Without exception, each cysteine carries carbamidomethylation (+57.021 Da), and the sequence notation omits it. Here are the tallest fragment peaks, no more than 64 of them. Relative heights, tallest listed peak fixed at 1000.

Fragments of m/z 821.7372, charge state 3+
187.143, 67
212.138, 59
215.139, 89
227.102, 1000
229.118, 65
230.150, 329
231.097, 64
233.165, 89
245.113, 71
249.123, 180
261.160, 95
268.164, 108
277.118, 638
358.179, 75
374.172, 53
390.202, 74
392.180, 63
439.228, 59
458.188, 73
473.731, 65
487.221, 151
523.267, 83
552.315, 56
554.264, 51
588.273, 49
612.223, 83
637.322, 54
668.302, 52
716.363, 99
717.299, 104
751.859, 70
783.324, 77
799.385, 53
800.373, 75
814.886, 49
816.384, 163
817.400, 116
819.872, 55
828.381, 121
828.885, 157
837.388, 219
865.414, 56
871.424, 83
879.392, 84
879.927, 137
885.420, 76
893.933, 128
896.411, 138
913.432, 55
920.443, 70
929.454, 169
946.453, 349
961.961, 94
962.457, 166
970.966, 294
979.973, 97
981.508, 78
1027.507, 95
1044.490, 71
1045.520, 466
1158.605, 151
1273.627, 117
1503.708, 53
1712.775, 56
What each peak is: y2 (245.113), y3 (392.180), b2 (230.150), b6 (716.363), b7 (817.400), b8 (946.453), b8 2+ (473.731), b9 (1045.520), b9 2+ (523.267), b10 (1158.605), b11 (1273.627), b11 2+ (637.322), b13 2+ (751.859), b16 2+ (837.388), b17 2+ (893.933), b18 2+ (929.454), b19 2+ (979.973), y2-H2O (227.102), y3-H2O (374.172), b2-H2O (212.138), b7-NH3 (800.373), b9-H2O (1027.507), b16-H2O 2+ (828.381), b16-NH3 2+ (828.885), b17-NH3 2+ (885.420), b18-H2O 2+ (920.443), b19-H2O 2+ (970.966), internal TI-CO (187.143), internal TI (215.139), internal EV (229.118), internal ET (231.097), internal IF-CO (233.165), internal FE-CO (249.123), internal IF (261.160), internal FE (277.118), internal PM(+15.99)L (358.179), internal IFE (390.202), internal LDND (458.188), internal PM(+15.99)LE (487.221), internal PM(+15.99)LET (588.273)
Suggested sequence: TKPM(+15.99)LETEVLDNDGGGLATIFEP 99%
PTMs: oxidation on M4 | Formula: C107H171N25O39S | Calculated mass: 2462.1887 Da | Error: +0.4 ppm | Intensity explained: 76% | Backbone bonds with an ion: 14 of 22 | From protein: Exportin-5 (XPO5, Q9HAV4) | Location: 1182-1204 | Taxon: Homo sapiens | Order not shown by the fragments: T1-K2, P3-E6, N12-D13, E22-P23

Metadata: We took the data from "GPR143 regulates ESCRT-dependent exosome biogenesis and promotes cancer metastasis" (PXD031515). The sample comes from Homo sapiens. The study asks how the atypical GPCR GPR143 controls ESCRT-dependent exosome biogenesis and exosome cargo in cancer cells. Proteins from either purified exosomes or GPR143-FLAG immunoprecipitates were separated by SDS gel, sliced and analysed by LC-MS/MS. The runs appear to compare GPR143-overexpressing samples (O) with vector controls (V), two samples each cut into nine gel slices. Source instrument: Q Exactive.